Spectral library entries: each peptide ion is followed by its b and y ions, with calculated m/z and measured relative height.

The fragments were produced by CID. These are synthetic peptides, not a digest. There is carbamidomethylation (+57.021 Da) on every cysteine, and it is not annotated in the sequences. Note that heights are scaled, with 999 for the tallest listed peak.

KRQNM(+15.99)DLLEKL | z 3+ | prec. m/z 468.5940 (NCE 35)
[132.102,5] (y1)
[195.123,17] (y3²⁺)
[251.665,4] (y4²⁺)
[260.197,220] (y2)
[264.156,6] (b4²⁺)
[285.203,39] (b2)
[308.207,12] (y5²⁺)
[365.721,8] (y6²⁺)
[389.239,230] (y3)
[395.187,554] (b6²⁺)
[413.262,79] (b3)
[439.239,80] (y7²⁺)
[502.324,344] (y4)
[508.271,413] (b8²⁺)
[527.305,42] (b4)
[560.289,18] (y9²⁺)
[572.793,999] (b9²⁺)
[615.408,280] (y5)
[636.840,789] (b10²⁺)
[638.340,169] (y10²⁺)
[674.340,38] (b5)
[730.435,99] (y6)
[789.367,57] (b6)
[877.470,8] (y7)
[902.451,13] (b7)
[1015.535,52] (b8)
[1144.578,24] (b9)

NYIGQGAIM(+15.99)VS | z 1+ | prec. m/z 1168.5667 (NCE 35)
[352.154,13] (y3)
[391.198,31] (b3)
[448.219,5] (b4)
[465.238,46] (y4)
[536.275,14] (y5)
[576.278,43] (b5)
[593.296,93] (y6)
[633.299,35] (b6)
[704.336,156] (b7)
[721.355,79] (y7)
[778.376,541] (y8)
[817.420,420] (b8)
[891.460,348] (y9)
[964.456,362] (b9)
[1054.524,92] (y10)
[1063.524,999] (b10)

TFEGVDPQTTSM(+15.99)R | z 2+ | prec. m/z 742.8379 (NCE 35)
[249.123,62] (b2)
[322.154,13] (y2)
[370.174,8] (y6²⁺)
[378.166,72] (b3)
[409.186,111] (y3)
[418.700,39] (y7²⁺)
[435.187,47] (b4)
[476.214,22] (y8²⁺)
[510.234,132] (y4)
[525.748,4] (y9²⁺)
[534.256,200] (b5)
[554.259,19] (y10²⁺)
[611.282,145] (y5)
[618.780,410] (y11²⁺)
[649.283,476] (b6)
[692.314,24] (y12²⁺)
[746.336,1] (b7)
[836.393,999] (y7)
[874.394,65] (b8)
[951.420,926] (y8)
[975.442,76] (b9)
[1050.488,61] (y9)
[1076.490,72] (b10)
[1107.510,274] (y10)
[1163.521,8] (b11)
[1236.552,82] (y11)
[1310.557,12] (b12)

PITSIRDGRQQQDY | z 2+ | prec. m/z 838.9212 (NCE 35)
[297.108,2] (y2)
[312.192,8] (b3)
[392.222,1] (b7²⁺)
[399.224,5] (b4)
[425.167,2] (y3)
[498.783,9] (b9²⁺)
[505.220,1] (y8²⁺)
[512.308,3] (b5)
[553.225,3] (y4)
[562.812,9] (b10²⁺)
[583.271,5] (y9²⁺)
[626.841,21] (b11²⁺)
[639.813,17] (y10²⁺)
[668.409,35] (b6)
[681.284,6] (y5)
[683.329,11] (y11²⁺)
[690.871,32] (b12²⁺)
[733.853,12] (y12²⁺)
[748.384,999] (b13²⁺)
[783.436,221] (b7)
[790.395,7] (y13²⁺)
[840.457,2] (b8)
[894.406,177] (y7)
[996.559,18] (b9)
[1009.433,34] (y8)
[1124.617,3] (b10)
[1165.534,1] (y9)
[1252.676,2] (b11)
[1278.619,1] (y10)
[1365.651,1] (y11)
[1380.734,1] (b12)
[1466.698,1] (y12)

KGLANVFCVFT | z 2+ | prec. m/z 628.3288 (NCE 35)
[186.124,2] (b2)
[242.648,4] (b5²⁺)
[267.134,240] (y2)
[292.182,1] (b6²⁺)
[299.208,7] (b3)
[365.716,1] (b7²⁺)
[366.202,21] (y3)
[370.245,34] (b4)
[445.731,16] (b8²⁺)
[484.288,24] (b5)
[526.233,78] (y4)
[568.800,352] (b10²⁺)
[583.356,175] (b6)
[673.301,76] (y5)
[730.425,159] (b7)
[772.370,12] (y6)
[886.413,12] (y7)
[890.455,171] (b8)
[957.450,5] (y8)
[989.524,999] (b9)
[1070.534,2] (y9)
[1127.555,1] (y10)
[1136.592,59] (b10)